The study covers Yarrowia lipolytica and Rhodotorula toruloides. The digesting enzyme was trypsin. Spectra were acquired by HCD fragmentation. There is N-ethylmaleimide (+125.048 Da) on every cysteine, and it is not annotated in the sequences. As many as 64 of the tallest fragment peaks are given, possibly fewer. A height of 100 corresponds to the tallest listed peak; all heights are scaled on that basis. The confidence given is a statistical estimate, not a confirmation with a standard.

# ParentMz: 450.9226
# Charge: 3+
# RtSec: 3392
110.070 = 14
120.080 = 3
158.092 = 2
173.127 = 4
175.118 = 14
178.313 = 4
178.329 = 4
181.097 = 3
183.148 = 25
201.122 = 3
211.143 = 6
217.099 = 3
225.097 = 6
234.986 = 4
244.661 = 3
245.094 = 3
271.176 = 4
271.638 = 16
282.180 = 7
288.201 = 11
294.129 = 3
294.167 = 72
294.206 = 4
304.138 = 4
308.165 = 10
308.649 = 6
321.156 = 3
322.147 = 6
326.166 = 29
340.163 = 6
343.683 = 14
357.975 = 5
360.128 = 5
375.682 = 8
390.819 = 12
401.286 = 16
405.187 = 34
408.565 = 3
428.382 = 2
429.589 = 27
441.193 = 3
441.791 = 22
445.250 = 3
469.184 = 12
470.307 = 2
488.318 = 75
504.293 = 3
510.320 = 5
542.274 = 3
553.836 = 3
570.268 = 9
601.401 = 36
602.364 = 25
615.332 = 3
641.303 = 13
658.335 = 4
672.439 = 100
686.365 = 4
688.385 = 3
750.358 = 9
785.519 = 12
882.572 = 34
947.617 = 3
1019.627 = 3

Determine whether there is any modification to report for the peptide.
Yes; oxidation on M1.

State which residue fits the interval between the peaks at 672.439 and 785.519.
The difference is 113.080, which corresponds to leucine or isoleucine (L/I), residue mass 113.084.

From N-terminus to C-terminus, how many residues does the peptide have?
Residue count: 12.

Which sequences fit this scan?
M(ox)PSHPIALSLIR
Chance of being right: 99%
Also possible: none in contention

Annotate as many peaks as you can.
110.07 (imm. H) | 158.09 (y1-NH3+) | 173.13 (int. LS-CO) | 175.12 (y1+) | 181.10 (b2-CH4SO+) | 183.15 (int. PI-CO) | 201.12 (int. LS) | 211.14 (int. PI) | 217.10 (a2+) | 225.10 (int. SH) | 244.66 (y4++) | 245.09 (b2+) | 271.18 (y2-NH3+) | 282.18 (int. PIA) | 288.20 (y2+) | 304.14 (int. PSH-H2O) | 322.15 (int. PSH) | 340.16 (b6++) | 375.68 (b7++) | 401.29 (y3+) | 405.19 (b4-CH4SO+) | 429.59 (prec-CH4SO+++) | 441.19 (a4+) | 441.79 (y8++) | 445.25 (prec-NH3+++) | 469.18 (b4+) | 470.31 (y4-H2O+) | 488.32 (y4+) | 510.32 (y9++) | 553.84 (y10++) | 601.40 (y5+) | 602.36 (y11++) | 672.44 (y6+) | 686.37 (b7-CH4SO+) | 750.36 (b7+) | 785.52 (y7+) | 882.57 (y8+) | 1019.63 (y9+)

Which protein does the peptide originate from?
Threonylcarbamoyl-AMP synthase (RHTO0S_02e00210g, A0A061AGQ1, Rhodotorula toruloides), residues 190 to 201; number of other genes with the same peptide: 2.

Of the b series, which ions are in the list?
b2, b4, b6 and b7.

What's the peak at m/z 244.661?
mz=244.661; ion=y4++; description=the last 4 residues (SLIR), charge 2+

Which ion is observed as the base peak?
m/z 672.439 = y6+; the last 6 residues (ALSLIR), charge 1+.